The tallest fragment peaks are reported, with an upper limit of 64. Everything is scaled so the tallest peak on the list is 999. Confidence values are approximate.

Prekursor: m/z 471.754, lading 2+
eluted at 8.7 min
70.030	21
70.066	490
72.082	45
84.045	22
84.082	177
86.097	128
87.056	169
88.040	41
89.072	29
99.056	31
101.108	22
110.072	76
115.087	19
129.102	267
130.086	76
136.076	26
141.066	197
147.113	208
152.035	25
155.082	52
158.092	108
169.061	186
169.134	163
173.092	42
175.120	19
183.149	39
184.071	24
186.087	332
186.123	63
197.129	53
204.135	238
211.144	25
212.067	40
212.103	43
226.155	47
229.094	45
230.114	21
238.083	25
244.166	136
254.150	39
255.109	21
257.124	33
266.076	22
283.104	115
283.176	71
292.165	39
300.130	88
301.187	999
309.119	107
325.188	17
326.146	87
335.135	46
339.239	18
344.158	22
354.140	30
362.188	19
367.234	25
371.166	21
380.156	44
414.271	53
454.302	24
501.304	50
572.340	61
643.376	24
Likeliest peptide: ANNAASLPGK, probability 99%
PTMs: none; Formula: C39H67N13O14; Bond coverage: 8 of 9; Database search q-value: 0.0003; Source protein: Non-specific lipid-transfer protein (LOC100306510, I1J7P1); Organism: Glycine max; Observed mass: 941.493 Da; Order not fixed by the main ion series: A1-N2
Ion assignments:
147.113,y1
204.135,y2
301.187,y3
414.271,y4
501.304,y5
572.340,y6
643.376,y7
186.087,b2
300.130,b3
371.166,b4
129.102,y1-H2O
130.086,y1-NH3
186.123,y2-H2O
283.176,y3-H2O
169.061,b2-NH3
283.104,b3-NH3
354.140,b4-NH3
158.092,a2
155.082,int(PG)
183.149,int(LP-CO)
211.144,int(LP)
212.103,int(AAS-H2O)
229.094,int(NN)
230.114,int(AAS)
257.124,int(NAA)
344.158,int(NAAS)
70.066,imm. P
84.082,imm. K-NH3
86.097,imm. L/I
87.056,imm. N
101.108,imm. K

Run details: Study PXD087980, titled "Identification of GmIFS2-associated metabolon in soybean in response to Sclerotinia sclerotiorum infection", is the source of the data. Sample source (organism): Glycine max. The sample: strain: Williams 82; material: stem; genotype: GmIFS2-YFP transgenic; treatment: Sclerotinia sclerotiorum infection; extract: anti-GFP co-immunoprecipitation. The sample was digested using trypsin. Acquisition instrument: Q Exactive.